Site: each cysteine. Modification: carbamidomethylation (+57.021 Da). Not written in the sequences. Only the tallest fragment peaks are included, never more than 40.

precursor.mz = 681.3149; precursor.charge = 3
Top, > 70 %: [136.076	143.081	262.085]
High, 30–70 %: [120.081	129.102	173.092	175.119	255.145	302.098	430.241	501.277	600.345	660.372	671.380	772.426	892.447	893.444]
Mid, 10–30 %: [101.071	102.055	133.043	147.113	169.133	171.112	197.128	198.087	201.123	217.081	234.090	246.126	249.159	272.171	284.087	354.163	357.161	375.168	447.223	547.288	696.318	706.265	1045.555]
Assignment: [+43.0058]-SMIDDTYQCLTAVAGTPR - 99%
Chemical formula: C84H136N24O31S2
Monoisotopic mass: 2040.9245 Da
Error: -0.8 ppm
Bond coverage: 11 of 17
Taxon: Homo sapiens
Measured neutral mass: 2040.923 Da
Labelled peaks: y1 +R (175.12), y2 +P (272.17), y4 +GT (430.24), y5 +A (501.28), y6 +V (600.35), y7 +A (671.38), y8 +T (772.43), y10 +CL (1045.56), b2 +[+43.0058]-SM (262.09), b3 +I (375.17), b6 +DDT (706.27), y2-NH3 (255.15), b3-H2O (357.16), a2 (234.09), internal AV (171.11), internal TA (173.09), internal DT (217.08), imm(Q) (101.07), imm(C(cam)) (133.04), imm(Y) (136.08)

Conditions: The sample under study is from Homo sapiens. Experimental condition: run type: fraction series; material: post-mortem brain tissue; clinical group: dementia; fraction: ERLIC fraction 13. Digestion protease: trypsin. The method of fragmentation was HCD.